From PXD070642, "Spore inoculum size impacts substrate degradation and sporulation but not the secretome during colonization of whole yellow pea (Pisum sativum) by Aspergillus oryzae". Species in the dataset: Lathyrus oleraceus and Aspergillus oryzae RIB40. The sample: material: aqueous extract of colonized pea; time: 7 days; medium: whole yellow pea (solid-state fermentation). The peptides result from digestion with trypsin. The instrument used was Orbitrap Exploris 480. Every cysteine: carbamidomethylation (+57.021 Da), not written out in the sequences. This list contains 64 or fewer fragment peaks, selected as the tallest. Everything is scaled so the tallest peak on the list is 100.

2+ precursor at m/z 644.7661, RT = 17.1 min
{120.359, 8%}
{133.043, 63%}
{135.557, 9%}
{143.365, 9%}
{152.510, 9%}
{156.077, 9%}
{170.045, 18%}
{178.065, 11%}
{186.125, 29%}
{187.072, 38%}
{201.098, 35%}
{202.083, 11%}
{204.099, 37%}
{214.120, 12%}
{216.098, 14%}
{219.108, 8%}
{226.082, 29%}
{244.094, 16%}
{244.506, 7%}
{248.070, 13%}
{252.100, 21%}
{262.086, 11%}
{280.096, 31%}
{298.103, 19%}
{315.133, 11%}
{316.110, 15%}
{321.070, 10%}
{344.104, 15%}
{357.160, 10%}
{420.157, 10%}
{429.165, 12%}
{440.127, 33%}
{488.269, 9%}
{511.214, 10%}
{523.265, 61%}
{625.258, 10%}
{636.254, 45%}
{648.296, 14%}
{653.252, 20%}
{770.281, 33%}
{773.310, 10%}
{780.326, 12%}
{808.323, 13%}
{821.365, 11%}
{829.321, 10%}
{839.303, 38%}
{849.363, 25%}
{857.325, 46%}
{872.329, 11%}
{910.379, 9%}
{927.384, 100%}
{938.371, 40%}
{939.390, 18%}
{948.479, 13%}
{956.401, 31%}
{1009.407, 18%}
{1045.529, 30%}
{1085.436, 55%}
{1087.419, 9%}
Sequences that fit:
- NVCHGSDSVENA (99%)
Calculated monoisotopic mass: 1287.5150 Da | Precursor mass error: +2.1 ppm | Intensity explained: 37% | Backbone bonds with an ion: 5 of 11 | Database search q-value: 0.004
Annotation: 133.043 imm C(cam); 186.125 a2; 187.072 y2-NH3; 204.099 y2; 214.120 b2; 315.133 y3-H2O; 420.157 b8-H2O(2+); 429.165 b8(2+); 511.214 b4; 636.254 p-NH3(2+); 839.303 b8-H2O; 857.325 b8; 938.371 b9-H2O; 956.401 b9; 1085.436 b10